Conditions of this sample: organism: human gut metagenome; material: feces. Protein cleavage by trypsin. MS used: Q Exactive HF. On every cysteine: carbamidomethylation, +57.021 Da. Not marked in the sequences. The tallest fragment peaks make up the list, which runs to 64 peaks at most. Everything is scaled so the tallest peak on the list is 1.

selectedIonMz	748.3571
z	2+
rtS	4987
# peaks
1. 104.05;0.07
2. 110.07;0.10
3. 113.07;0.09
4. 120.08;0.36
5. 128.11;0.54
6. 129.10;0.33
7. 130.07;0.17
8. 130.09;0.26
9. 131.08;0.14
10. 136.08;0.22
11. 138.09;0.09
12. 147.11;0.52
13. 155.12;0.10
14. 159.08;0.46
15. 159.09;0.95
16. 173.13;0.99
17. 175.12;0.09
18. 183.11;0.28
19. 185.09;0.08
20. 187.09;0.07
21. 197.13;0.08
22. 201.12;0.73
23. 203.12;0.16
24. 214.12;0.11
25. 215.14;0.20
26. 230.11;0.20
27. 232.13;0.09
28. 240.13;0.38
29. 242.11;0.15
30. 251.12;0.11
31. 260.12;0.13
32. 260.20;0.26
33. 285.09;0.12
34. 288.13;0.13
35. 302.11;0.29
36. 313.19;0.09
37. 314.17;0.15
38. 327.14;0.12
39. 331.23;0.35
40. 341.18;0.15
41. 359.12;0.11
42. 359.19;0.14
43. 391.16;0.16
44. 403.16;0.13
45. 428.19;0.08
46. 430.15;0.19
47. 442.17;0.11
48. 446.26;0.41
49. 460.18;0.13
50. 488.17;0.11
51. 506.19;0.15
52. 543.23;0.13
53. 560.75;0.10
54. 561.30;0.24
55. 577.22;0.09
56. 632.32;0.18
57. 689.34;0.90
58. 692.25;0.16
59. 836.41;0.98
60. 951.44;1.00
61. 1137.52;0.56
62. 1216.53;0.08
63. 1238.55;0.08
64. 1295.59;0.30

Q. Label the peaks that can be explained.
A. y1+ at 147.11, y2+ at 260.20, y3+ at 331.23, y4+ at 446.26, y6+ at 632.32, y7+ at 689.34, y8+ at 836.41, y9+ at 951.44, y10+ at 1137.52, y12+ at 1295.59, b2+ at 201.12, b4+ at 359.19, y1-H2O+ at 129.10, y1-NH3+ at 130.09, y10-NH3++ at 560.75, b2-H2O+ at 183.11, b3-H2O+ at 240.13, b4-H2O+ at 341.18, a2+ at 173.13, int TG-CO at 131.08, int TG at 159.08, int TW at 288.13, int WD at 302.11, int GADD at 359.12, int DFGA at 391.16, int TWD at 403.16, int GTWD at 460.18, immonium F at 120.08, immonium W at 159.09

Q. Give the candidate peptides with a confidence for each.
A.
1. VTGTWDFGADDALK 0.99

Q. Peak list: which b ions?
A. b2 and b4.

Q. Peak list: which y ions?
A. y1, y2, y3, y4, y6, y7, y8, y9, y10 and y12.

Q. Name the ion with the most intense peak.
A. The peak at m/z 951.44 comes from y9+, that is, the last 9 residues (DFGADDALK), charge 1+.